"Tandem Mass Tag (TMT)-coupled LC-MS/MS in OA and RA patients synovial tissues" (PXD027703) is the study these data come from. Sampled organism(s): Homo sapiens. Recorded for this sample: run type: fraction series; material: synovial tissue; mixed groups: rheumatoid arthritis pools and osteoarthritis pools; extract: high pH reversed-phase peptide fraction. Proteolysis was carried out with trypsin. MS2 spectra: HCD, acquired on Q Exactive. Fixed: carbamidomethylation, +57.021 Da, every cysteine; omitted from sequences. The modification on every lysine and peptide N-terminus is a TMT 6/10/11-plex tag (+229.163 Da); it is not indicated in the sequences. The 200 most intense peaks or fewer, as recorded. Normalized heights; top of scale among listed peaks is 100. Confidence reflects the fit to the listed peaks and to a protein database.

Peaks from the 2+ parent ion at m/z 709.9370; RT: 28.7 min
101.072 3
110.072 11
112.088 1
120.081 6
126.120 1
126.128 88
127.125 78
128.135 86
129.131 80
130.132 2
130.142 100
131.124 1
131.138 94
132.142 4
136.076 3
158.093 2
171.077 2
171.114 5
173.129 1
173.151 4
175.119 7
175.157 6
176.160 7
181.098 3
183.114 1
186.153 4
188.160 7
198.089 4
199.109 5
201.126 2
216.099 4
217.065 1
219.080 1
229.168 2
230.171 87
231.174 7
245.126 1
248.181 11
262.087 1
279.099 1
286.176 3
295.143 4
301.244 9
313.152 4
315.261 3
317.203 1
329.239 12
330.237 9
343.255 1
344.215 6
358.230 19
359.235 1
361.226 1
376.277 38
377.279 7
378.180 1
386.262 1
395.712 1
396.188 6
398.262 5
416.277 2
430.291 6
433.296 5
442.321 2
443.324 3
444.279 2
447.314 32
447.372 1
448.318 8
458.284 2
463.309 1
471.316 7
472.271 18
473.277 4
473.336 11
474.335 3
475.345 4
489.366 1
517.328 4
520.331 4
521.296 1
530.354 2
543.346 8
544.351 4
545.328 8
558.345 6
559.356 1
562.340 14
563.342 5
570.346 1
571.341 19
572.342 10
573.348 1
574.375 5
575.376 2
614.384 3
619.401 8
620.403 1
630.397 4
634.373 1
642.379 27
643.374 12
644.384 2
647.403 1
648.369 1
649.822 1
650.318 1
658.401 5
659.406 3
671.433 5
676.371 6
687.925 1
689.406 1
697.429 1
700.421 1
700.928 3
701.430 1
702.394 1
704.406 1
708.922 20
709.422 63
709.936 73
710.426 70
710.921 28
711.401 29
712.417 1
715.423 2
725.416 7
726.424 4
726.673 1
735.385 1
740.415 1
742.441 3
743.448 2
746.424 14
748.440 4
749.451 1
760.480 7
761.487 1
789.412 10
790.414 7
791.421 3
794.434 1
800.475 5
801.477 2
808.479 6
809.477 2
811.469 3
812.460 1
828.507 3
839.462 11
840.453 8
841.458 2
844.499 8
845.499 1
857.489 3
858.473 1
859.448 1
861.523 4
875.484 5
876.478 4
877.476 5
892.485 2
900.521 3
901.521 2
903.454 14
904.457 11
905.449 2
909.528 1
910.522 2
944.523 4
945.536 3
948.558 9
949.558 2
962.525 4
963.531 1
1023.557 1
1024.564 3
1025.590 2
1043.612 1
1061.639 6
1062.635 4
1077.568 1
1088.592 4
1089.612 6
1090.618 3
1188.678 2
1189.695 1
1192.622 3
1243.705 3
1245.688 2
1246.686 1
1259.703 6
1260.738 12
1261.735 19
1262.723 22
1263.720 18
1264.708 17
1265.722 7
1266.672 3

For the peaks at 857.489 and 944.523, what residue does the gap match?
The distance between the peaks is 87.034, which fits the residue mass of serine (S), 87.032.

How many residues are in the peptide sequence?
9 residues.

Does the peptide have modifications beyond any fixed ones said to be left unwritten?
No modifications to list.

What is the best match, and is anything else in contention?
* QISLEGSVK (99%)

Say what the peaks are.
Imm-Q 101.072, reporter 126.120, reporter 126.128, reporter 127.125, reporter 128.135, reporter 129.131, reporter 130.132, reporter 130.142, reporter 131.138, reporter iso1 132.142, tag ion 230.171, tag ion iso1 231.174, a1+ 330.237, b1+ 358.230, b1+ iso1 359.235, y1+ 376.277, y1+ iso1 377.279, a2+ 443.324, b2+ 471.316, y2+ 475.345, a3+ 530.354, b3+ 558.345, y4+ 619.401, y4+ iso1 620.403, b4+ 671.433, parent-H2O++ 700.928, parent-H2O++ iso1 701.430, parent++ 709.936, y5+ 748.440, b5+ 800.475, b5+ iso1 801.477, b6-NH3+ 840.453, b6-NH3+ iso1 841.458, y6-NH3+ 844.499, y6-NH3+ iso1 845.499, b6+ 857.489, y6+ 861.523, b7+ 944.523, y7+ 948.558, y7+ iso1 949.558, b8-H2O+ 1025.590, b8+ 1043.612, y8+ 1061.639, y8+ iso1 1062.635

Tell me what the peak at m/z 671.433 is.
Peak m/z 671.433 -> b4+: the first 4 residues (QISL), charge 1+.

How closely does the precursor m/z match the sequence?
The m/z should be 709.9346 in theory, so the error is +3.4 ppm.

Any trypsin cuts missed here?
No, none.

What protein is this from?
Caveolae-associated protein 2 (CAVIN2, O95810), residues 83 to 91.